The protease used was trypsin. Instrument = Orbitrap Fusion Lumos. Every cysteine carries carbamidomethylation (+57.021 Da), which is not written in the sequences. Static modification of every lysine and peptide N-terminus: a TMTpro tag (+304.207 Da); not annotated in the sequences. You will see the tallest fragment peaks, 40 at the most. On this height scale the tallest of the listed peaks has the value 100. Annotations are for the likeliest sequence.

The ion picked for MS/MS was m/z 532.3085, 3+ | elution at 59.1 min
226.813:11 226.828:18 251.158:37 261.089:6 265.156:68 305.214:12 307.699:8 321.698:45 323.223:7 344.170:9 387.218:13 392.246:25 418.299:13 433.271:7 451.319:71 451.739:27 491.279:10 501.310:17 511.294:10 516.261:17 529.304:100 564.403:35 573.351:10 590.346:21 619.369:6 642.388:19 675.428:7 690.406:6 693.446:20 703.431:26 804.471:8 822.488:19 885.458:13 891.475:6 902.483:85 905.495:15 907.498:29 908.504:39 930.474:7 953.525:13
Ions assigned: {"261.089": "int ME", "265.156": "b2++", "305.214": "tag ion", "321.698": "b3++", "387.218": "b4++", "392.246": "b1", "451.319": "y1", "451.739": "b5++", "501.310": "a2", "511.294": "b2-H2O", "516.261": "b6++", "529.304": "b2", "564.403": "y2", "642.388": "b3", "675.428": "y3-H2O", "693.446": "y3", "804.471": "y4-H2O", "822.488": "y4", "953.525": "y5"}
Best candidate: SHLMEELK (99%)
Precursor mass error: -0.6 ppm | Share of listed intensity explained: 58% | Stretches of unproven order: none